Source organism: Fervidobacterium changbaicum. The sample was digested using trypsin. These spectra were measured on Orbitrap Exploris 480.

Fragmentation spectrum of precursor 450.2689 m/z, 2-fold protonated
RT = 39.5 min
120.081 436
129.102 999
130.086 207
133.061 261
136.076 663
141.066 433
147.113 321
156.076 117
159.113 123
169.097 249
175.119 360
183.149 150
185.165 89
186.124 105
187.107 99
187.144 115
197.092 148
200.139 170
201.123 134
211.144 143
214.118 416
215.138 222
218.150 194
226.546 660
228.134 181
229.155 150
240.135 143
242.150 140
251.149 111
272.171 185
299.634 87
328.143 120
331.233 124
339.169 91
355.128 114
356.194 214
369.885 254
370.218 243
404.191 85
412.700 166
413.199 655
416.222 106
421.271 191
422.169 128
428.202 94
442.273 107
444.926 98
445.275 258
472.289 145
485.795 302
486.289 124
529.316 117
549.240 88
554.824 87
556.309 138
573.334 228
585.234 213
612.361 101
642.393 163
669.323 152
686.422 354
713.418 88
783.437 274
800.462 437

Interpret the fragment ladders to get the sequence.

The precursor at m/z 450.2689, charge 2+, has a neutral mass of 898.523 Da.

The y series is read from the C-terminus and starts from water plus a proton (19.018):
y1 147.113: +128.095 = K
y2 218.150: +71.037 = A
y3 331.233: +113.083 = L/I
y4 445.275: +114.042 = N
y5 573.334: +128.059 = Q
y6 686.422: +113.088 = L/I
y7 800.462: +114.040 = N
Last y ion to MH+: 99.07 = V

The matching sequence is VNLQNLAK, which has a calculated mass of 898.524 Da. The ladders do not distinguish L from I.

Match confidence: 0.99
Fragment ions: 129.102 y1-H2O, 130.086 y1-NH3, 147.113 y1, 186.124 a2, 197.092 b2-NH3, 200.139 y2-H2O, 201.123 y2-NH3, 214.118 b2, 218.150 y2, 331.233 y3, 356.194 int(NLQ), 445.275 y4, 556.309 y5-NH3, 573.334 y5, 686.422 y6, 783.437 y7-NH3, 800.462 y7